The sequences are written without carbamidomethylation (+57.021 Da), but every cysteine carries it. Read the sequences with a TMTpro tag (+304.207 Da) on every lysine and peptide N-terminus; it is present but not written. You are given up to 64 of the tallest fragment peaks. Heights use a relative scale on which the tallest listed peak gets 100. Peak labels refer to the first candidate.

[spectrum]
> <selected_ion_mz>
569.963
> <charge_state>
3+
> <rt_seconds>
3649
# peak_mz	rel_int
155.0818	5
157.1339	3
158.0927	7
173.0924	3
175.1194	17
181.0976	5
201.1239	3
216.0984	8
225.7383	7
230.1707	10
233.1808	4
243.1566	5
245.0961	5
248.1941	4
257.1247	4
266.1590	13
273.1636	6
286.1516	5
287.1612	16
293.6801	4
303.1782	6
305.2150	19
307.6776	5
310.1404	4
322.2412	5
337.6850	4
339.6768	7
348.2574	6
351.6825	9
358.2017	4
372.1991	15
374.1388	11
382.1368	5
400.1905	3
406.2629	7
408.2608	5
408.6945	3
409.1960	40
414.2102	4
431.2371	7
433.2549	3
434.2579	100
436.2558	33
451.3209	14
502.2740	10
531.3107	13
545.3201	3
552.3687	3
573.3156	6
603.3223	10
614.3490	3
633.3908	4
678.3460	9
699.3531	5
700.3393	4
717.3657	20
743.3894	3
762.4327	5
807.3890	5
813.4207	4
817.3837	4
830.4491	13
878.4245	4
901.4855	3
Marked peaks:
- y1+, 175.1194
- y3+, 303.1782
- y4+, 431.2371
- y5+, 502.2740
- y6+, 603.3223
- y7+, 717.3657
- y8+, 830.4491
- y9+, 901.4855
- b1+, 434.2579
- b2+, 531.3107
- b3+, 678.3460
- b4+, 807.3890
- b5+, 878.4245
- y1-NH3+, 158.0927
- y3-NH3+, 286.1516
- y4-NH3+, 414.2102
- y7-H2O+, 699.3531
- y7-NH3+, 700.3393
- y8-NH3+, 813.4207
- b3-CH4SO+, 614.3490
- b4-CH4SO+, 743.3894
- a1+, 406.2629
- int(TA-H2O), 155.0818
- int(TA), 173.0924
- int(NT), 216.0984
- int(PM[+15.9949]), 245.0961
- int(AQG), 257.1247
- int(PM[+15.9949]E), 374.1388
- cleaved tag, 305.2150
First choice: EPM[+15.9949]EALNTAQGAR, 99%
Modifications: oxidation on M3; Backbone bonds with an ion: 11 of 12; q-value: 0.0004; Taxon: Rattus norvegicus

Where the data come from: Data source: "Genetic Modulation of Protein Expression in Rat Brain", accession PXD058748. Biological source: Rattus norvegicus. Recorded for this sample: material: whole brain. Cleaved with trypsin. Acquisition: HCD on Orbitrap Fusion.